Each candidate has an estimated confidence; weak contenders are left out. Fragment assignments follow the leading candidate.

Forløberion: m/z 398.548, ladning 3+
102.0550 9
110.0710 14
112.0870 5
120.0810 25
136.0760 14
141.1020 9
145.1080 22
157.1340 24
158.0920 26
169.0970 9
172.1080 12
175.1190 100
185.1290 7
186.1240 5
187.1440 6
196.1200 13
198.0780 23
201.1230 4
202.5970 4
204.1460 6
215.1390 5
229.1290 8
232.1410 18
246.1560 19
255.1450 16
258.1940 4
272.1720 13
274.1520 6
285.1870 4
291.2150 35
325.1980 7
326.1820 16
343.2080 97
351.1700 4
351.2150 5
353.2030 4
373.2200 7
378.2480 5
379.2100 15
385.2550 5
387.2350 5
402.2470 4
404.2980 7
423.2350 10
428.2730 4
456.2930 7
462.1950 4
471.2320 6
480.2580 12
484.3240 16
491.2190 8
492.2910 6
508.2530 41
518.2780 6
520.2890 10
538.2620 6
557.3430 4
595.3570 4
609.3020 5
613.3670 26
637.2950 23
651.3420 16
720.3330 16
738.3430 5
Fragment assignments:
175.12 y1
246.16 y2
343.21 y3
172.11 y3++
456.29 y4
557.34 y5
232.14 b1
379.21 b2
508.25 b3
637.30 b4
738.34 b5
158.09 y1-NH3
229.13 y2-NH3
325.20 y3-H2O
326.18 y3-NH3
720.33 b5-H2O
204.15 a1
351.22 a2
480.26 a3
609.30 a4
141.10 internal PA-CO
169.10 internal PA
187.14 internal TI-CO
215.14 internal TI
102.06 Imm-E
112.09 Imm-R-NH3
120.08 Imm-F
145.11 cleaved tag
ID: [iTRAQ4plex]-SFEETIPAR
Match confidence: 0.99
Alternatives: nothing close
Modifications: an iTRAQ 4-plex tag on the N-terminus
Formula: C50[13C]3H84N13[15N]O17
Monoisotopic mass: 1192.6210 Da
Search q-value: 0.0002
Taxon: Mus musculus
Measured neutral mass: 1192.622 Da

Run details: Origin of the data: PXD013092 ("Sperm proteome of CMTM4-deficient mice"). The biological source of the sample is Mus musculus. Sample conditions: material: sperm; itraq mix: Cmtm4 knockout and wild type. Digestion was done with trypsin. Measurements were performed with Q Exactive as the instrument.